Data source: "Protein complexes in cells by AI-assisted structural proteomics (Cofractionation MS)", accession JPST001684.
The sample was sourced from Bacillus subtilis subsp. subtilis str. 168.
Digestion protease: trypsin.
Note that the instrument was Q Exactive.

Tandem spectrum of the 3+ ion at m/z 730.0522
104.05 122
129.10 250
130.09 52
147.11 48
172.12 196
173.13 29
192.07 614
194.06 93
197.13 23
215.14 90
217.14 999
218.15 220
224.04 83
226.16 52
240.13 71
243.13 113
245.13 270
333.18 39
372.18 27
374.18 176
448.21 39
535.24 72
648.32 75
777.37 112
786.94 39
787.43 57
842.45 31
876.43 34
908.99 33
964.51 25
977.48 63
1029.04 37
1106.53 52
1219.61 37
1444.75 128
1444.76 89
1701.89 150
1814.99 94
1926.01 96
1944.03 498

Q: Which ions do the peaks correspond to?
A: y1 at 147.11, y2 at 218.15, y3 at 333.18, y4 at 448.21, y5 at 535.24, y6 at 648.32, y7 at 777.37, y8 at 876.43, y9 at 977.48, y10 at 1106.53, y11 at 1219.61, y13 at 1444.75, y14++ at 786.94, y15 at 1701.89, y16 at 1814.99, y17 at 1944.03, b2 at 245.13, b3 at 374.18, y1-H2O at 129.10, y1-NH3 at 130.09, y15-H2O++ at 842.45, y17-H2O at 1926.01, a2 at 217.14, int. IE-CO at 215.14, int. KP at 226.16, int. IE at 243.13, int. EIE at 372.18, immonium M at 104.05, y14++ M+1 at 787.43

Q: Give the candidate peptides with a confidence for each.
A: MIEIEKPKIETVEISDDAK
Confidence: 99%

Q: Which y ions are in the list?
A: y1, y2, y3, y4, y5, y6, y7, y8, y9, y10, y11, y13, y14, y15, y16 and y17.

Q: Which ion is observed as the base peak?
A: Ion a2 is the peak at m/z 217.14: the first 2 residues (MI), charge 1+, minus CO.

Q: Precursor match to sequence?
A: Expected m/z 730.0521; deviation +0.1 ppm.